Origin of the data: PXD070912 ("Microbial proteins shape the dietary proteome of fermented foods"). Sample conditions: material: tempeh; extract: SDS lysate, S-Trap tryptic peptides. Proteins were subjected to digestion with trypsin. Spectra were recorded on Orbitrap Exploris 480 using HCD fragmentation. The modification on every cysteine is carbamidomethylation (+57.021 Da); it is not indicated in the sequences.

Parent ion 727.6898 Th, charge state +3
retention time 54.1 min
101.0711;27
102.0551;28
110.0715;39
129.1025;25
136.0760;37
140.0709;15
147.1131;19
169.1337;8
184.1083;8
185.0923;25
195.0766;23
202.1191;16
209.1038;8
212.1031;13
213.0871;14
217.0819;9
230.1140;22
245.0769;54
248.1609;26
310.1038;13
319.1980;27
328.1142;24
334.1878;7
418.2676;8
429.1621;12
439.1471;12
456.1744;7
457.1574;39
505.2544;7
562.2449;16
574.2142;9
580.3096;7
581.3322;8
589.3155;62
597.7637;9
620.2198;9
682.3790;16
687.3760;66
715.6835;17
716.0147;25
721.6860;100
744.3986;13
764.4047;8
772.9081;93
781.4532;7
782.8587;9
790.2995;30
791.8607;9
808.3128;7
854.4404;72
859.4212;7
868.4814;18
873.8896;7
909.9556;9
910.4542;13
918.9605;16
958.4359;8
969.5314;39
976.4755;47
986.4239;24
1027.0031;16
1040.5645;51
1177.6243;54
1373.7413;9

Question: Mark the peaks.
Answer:
- y1 +K, 147.1131
- y2 +T, 248.1609
- y3 +A, 319.1980
- y4 +V, 418.2676
- y5 +Y, 581.3322
- y6 +T, 682.3790
- y7 +V, 781.4532
- y8 +S, 868.4814
- y9 +T, 969.5314
- y10 +A, 1040.5645
- y11 +H, 1177.6243
- y11(2+), 589.3155
- y13 +PV, 1373.7413
- y13(2+), 687.3760
- y14(2+) +N, 744.3986
- y15(2+) +G, 772.9081
- y16(2+) +Y, 854.4404
- y17(2+) +E, 918.9605
- y18(2+) +D, 976.4755
- y19(2+) +T, 1027.0031
- b2 +QT, 230.1140
- b7, 808.3128
- y1-H2O, 129.1025
- y11-H2O(2+), 580.3096
- y17-H2O(2+), 909.9556
- y17-NH3(2+), 910.4542
- b2-H2O, 212.1031
- b2-NH3, 213.0871
- b3-NH3, 328.1142
- b4-H2O, 456.1744
- b4-NH3, 457.1574
- b5-NH3, 620.2198
- b7-H2O, 790.2995
- b9-H2O, 986.4239
- b10-H2O(2+), 562.2449
- b11-H2O(2+), 597.7637
- b15-H2O(2+), 791.8607
- b16-NH3(2+), 873.8896
- a1, 101.0711
- a2, 202.1191
- precursor-H2O(3+), 721.6860
- int. HA, 209.1038
- int. TD, 217.0819
- int. DE, 245.0769
- int. PVH, 334.1878
- Imm-E, 102.0551
- Imm-H, 110.0715
- Imm-Y, 136.0760

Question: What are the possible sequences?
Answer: {"QTDEYGNPVHATSVTYVATK": "near certain, 99%"}

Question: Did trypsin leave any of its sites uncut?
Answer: No, none.

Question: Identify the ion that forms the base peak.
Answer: m/z 721.6860, ion precursor-H2O(3+), the whole peptide after loss of water.

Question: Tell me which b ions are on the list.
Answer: b2 and b7.